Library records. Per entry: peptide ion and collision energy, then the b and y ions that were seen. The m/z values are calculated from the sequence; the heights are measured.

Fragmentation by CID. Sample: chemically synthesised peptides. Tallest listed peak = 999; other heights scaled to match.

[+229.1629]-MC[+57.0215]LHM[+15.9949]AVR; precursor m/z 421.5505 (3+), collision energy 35
	175.119 (111) <y1>
	315.163 (111) <y5++>
	345.224 (333) <y3>
	386.196 (999) <b4++>
	459.714 (222) <b5++>
	492.260 (444) <y4>
	495.232 (222) <b6++>
	521.241 (222) <b2>
	629.319 (111) <y5>
	634.325 (444) <b3>

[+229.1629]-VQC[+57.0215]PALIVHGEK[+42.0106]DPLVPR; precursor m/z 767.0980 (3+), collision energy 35
	272.172 (40) <y2>
	457.297 (10) <b2>
	581.377 (679) <y5>
	595.320 (100) <y10++>
	617.328 (50) <b3>
	624.360 (60) <b9++>
	644.854 (30) <y11++>
	652.871 (40) <b10++>
	696.404 (30) <y6>
	701.396 (20) <y12++>
	717.392 (80) <b11++>
	757.938 (40) <y13++>
	785.418 (60) <b5>
	802.445 (70) <b12++>
	859.958 (999) <b13++>
	866.509 (30) <y7>
	898.502 (140) <b6>
	965.027 (60) <b15++>
	986.028 (30) <y17++>
	995.552 (40) <y8>
	1011.586 (100) <b7>
	1014.561 (120) <b16++>
	1052.573 (190) <y9>
	1110.654 (130) <b8>
	1189.632 (70) <y10>
	1288.701 (30) <y11>

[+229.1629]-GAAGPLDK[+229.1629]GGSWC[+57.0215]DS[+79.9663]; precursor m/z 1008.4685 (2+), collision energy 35
	287.192 (10) <b1>
	358.229 (70) <b2>
	429.266 (100) <b3>
	486.287 (80) <b4>
	584.858 (30) <b8++>
	613.369 (50) <b9++>
	641.880 (90) <b10++>
	647.153 (10) <y4>
	660.760 (10) <y9++>
	685.396 (30) <b11++>
	696.424 (90) <b6>
	734.185 (10) <y5>
	765.828 (10) <y11++>
	778.435 (70) <b12++>
	794.339 (10) <y12++>
	811.451 (879) <b7>
	829.858 (10) <y13++>
	848.228 (30) <y7>
	858.451 (130) <b13++>
	865.376 (30) <y14++>
	915.964 (999) <b14++>
	1168.709 (70) <b8>
	1205.486 (300) <y8>
	1225.730 (20) <b9>
	1282.752 (10) <b10>
	1320.513 (40) <y9>
	1433.597 (30) <y10>
	1530.650 (20) <y11>
	1587.671 (30) <y12>
	1658.708 (20) <y13>

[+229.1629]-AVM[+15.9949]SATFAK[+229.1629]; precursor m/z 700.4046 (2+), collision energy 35
	301.207 (812) <b1>
	376.276 (718) <y1>
	383.737 (10) <y5++>
	400.276 (999) <b2>
	447.313 (687) <y2>
	500.770 (31) <y7++>
	547.311 (343) <b3>
	550.305 (62) <y8++>
	594.381 (718) <y3>
	634.343 (291) <b4>
	695.429 (166) <y4>
	705.380 (114) <b5>
	766.466 (489) <y5>
	806.428 (250) <b6>
	853.498 (801) <y6>
	953.496 (291) <b7>
	1000.534 (520) <y7>
	1024.533 (385) <b8>
	1099.602 (312) <y8>

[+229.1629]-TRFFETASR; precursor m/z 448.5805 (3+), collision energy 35
	131.579 (20) <y2++>
	175.119 (130) <y1>
	217.622 (10) <y4++>
	244.163 (220) <b2++>
	262.151 (60) <y2>
	317.697 (50) <b3++>
	331.218 (40) <b1>
	333.188 (140) <y3>
	391.232 (70) <b4++>
	429.211 (40) <y7++>
	434.236 (999) <y4>
	455.753 (180) <b5++>
	487.319 (10) <b2>
	506.277 (160) <b6++>
	507.262 (110) <y8++>
	541.795 (240) <b7++>
	563.278 (340) <y5>
	585.311 (649) <b8++>
	710.347 (90) <y6>
	857.415 (70) <y7>

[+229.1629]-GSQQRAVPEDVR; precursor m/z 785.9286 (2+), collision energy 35
	274.187 (509) <y2>
	389.214 (30) <y3>
	615.310 (50) <y5>
	649.339 (120) <b10++>
	698.873 (20) <b11++>
	714.378 (10) <y6>
	956.547 (50) <b7>
	1182.643 (60) <b9>
	1297.670 (999) <b10>
	1396.738 (30) <b11>

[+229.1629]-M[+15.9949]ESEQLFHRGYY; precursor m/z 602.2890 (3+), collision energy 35
	348.167 (176) <y5++>
	421.701 (235) <y6++>
	478.243 (176) <y7++>
	506.248 (176) <b2>
	542.272 (999) <y8++>
	558.267 (235) <y4>
	624.300 (59) <b8++>
	650.309 (118) <y10++>
	695.326 (646) <y5>
	702.351 (118) <b9++>
	722.323 (294) <b4>
	730.861 (118) <b10++>
	812.393 (118) <b11++>
	842.394 (764) <y6>
	850.381 (470) <b5>
	955.478 (235) <y7>
	963.465 (176) <b6>
	1110.534 (59) <b7>

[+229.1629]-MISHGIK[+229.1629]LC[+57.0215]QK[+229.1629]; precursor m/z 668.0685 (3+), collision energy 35
	349.696 (30) <b4++>
	361.211 (480) <b1>
	376.276 (380) <y1>
	378.207 (50) <b5++>
	474.295 (539) <b2>
	504.334 (180) <y2>
	561.327 (320) <b3>
	567.857 (390) <y5++>
	613.378 (979) <b7++>
	624.399 (230) <y6++>
	652.910 (889) <y7++>
	664.365 (40) <y3>
	669.920 (50) <b8++>
	698.386 (260) <b4>
	721.439 (420) <y8++>
	749.936 (240) <b9++>
	755.407 (180) <b5>
	764.955 (999) <y9++>
	777.449 (430) <y4>
	813.965 (280) <b10++>
	821.497 (999) <y10++>
	868.491 (180) <b6>
	1134.707 (60) <y5>
	1225.749 (20) <b7>
	1247.791 (10) <y6>
	1304.812 (40) <y7>
	1338.833 (20) <b8>

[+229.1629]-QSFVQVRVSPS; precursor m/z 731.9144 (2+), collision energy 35
	290.135 (40) <y3>
	358.229 (460) <b1>
	386.719 (20) <y7++>
	445.261 (240) <b2>
	537.817 (999) <b7++>
	545.304 (210) <y5>
	553.304 (10) <y10++>
	587.351 (210) <b8++>
	592.329 (490) <b3>
	630.867 (799) <b9++>
	644.373 (220) <y6>
	679.393 (490) <b10++>
	691.398 (539) <b4>
	772.431 (280) <y7>
	819.456 (809) <b5>
	871.500 (370) <y8>
	918.525 (350) <b6>
	1018.568 (360) <y9>
	1074.626 (30) <b7>
	1105.600 (969) <y10>
	1173.694 (40) <b8>
	1260.726 (90) <b9>

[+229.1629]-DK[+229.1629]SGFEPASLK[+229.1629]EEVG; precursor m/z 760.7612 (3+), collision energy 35
	345.197 (111) <b1>
	351.731 (28) <b2++>
	395.247 (28) <b3++>
	423.758 (111) <b4++>
	497.292 (222) <b5++>
	561.813 (999) <b6++>
	579.832 (55) <y9++>
	610.340 (305) <b7++>
	645.858 (222) <b8++>
	689.374 (277) <b9++>
	717.888 (28) <y11++>
	745.916 (55) <b10++>
	746.398 (55) <y12++>
	789.487 (28) <b3>
	790.451 (222) <y5>
	846.509 (83) <b4>
	903.535 (194) <y6>
	924.545 (111) <b11++>
	968.543 (388) <y14++>
	989.067 (55) <b12++>
	990.567 (250) <y7>
	993.577 (111) <b5>
	1053.588 (194) <b13++>
	1061.604 (500) <y8>
	1122.620 (333) <b6>
	1158.657 (555) <y9>
	1287.699 (28) <y10>
	1290.709 (28) <b8>

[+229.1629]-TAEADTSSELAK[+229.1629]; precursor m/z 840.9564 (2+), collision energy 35
	331.218 (100) <b1>
	376.276 (210) <y1>
	402.255 (100) <b2>
	447.313 (180) <y2>
	531.298 (350) <b3>
	560.397 (230) <y3>
	602.335 (140) <b4>
	689.440 (80) <y4>
	717.362 (999) <b5>
	776.472 (180) <y5>
	818.409 (360) <b6>
	863.504 (180) <y6>
	905.441 (80) <b7>
	964.551 (959) <y7>
	992.473 (60) <b8>
	1079.578 (230) <y8>
	1121.516 (290) <b9>
	1150.615 (370) <y9>
	1234.600 (190) <b10>
	1279.658 (160) <y10>
	1305.637 (200) <b11>
	1350.695 (190) <y11>